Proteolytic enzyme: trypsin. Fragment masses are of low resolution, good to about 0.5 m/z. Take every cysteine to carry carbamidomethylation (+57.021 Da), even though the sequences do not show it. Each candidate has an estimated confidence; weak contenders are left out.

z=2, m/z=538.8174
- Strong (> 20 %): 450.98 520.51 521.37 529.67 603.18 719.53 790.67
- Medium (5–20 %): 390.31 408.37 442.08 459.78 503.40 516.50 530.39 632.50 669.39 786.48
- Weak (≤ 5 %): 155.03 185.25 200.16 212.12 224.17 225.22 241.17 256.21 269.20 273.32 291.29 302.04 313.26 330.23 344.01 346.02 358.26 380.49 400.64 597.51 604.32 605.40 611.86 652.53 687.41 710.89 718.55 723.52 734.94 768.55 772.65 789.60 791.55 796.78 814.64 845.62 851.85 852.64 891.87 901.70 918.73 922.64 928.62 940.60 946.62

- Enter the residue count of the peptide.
  10 residues long.

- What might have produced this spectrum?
  GTQASEIVK[+8.0142]K[+8.0142]
Assignment confidence: 99%

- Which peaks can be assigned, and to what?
  269.20 [b(3)-H2O+]; 273.32 [y(2)-H2O+]; 291.29 [y(2)+]; 330.23 [a(4)+]; 358.26 [b(4)+]; 390.31 [y(3)+]; 450.98 [y(8)-H2O++]; 459.78 [y(8)++]; 503.40 [y(4)+]; 529.67 [parent-H2O++]; 632.50 [y(5)+]; 669.39 [b(7)-H2O+]; 687.41 [b(7)+]; 719.53 [y(6)+]; 768.55 [b(8)-H2O+]; 772.65 [y(7)-H2O+]; 786.48 [b(8)+]; 790.67 [y(7)+]; 791.55 [y(7)+ iso1]; 918.73 [y(8)+]; 922.64 [b(9)+]

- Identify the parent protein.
  Adenylate kinase (adk, P65201), residues 14 to 23.

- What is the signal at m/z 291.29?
  The m/z 291.29 peak is y(2)+, meaning the last 2 residues (KK), charge 1+.